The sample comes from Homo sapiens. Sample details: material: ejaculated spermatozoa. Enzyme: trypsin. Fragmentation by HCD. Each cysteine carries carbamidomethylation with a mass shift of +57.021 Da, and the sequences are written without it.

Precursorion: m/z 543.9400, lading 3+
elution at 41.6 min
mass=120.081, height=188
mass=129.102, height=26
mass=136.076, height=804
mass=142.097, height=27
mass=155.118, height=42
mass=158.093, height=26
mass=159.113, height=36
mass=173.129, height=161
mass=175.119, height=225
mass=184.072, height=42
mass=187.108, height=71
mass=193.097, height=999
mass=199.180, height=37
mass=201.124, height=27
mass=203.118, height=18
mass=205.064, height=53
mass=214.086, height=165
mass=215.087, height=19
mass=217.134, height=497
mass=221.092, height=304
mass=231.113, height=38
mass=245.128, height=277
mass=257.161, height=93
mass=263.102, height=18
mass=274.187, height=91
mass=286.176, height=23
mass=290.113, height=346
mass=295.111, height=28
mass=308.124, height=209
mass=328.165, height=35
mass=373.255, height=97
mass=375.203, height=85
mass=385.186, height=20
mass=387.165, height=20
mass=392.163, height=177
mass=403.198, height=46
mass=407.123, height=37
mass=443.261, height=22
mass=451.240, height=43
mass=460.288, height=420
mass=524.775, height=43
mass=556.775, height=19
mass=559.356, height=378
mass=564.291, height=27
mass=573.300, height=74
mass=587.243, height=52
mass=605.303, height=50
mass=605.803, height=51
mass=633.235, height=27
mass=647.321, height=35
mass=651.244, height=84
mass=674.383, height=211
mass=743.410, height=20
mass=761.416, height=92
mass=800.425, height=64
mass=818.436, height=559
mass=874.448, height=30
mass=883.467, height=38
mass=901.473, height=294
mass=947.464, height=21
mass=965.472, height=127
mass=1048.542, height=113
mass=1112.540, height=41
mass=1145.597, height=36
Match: GYSIPFM[+15.9949]GSDVSVVR (90%)
Precursor mass error: +6.9 ppm | Bonds covered: 13 of 14 | From protein: Saccharopine dehydrogenase-like oxidoreductase (SCCPDH, Q8NBX0) | Taxon: Homo sapiens | Residues whose order the peaks leave open: G1-Y2
Annotated peaks: a2 (193.097), Imm-Y (136.076), y8 (818.436), int PF-CO (217.134), y4 (460.288), y5 (559.356), b3-H2O (290.113), b2 (221.092), y9-CH4SO (901.473), int PF (245.128), y1 (175.119), y6 (674.383), b3 (308.124), Imm-F (120.081), int PFM[+15.9949] (392.163), int SI-CO (173.129), y9 (965.472), y10-CH4SO (1048.542), y3 (373.255), y2-NH3 (257.161), y7 (761.416), y2 (274.187), int PFM[+15.9949]GSD (651.244), y11-CH4SO++ (573.300), int VS (187.108), y8-H2O (800.425), int M[+15.9949]G (205.064), y11++ isotope (605.803), y11++ (605.303), b4-H2O (403.198), y10-CH4SO++ (524.775), y10 (1112.540), int M[+15.9949]GSD (407.123), y11-CH4SO (1145.597), int VS-CO (159.113), b6-H2O (647.321), int FM[+15.9949] (295.111), int SI (201.124), y1-NH3 (158.093), int VSV (286.176), y4-NH3 (443.261), y9-H2O (947.464), y7-H2O (743.410), y10++ (556.775)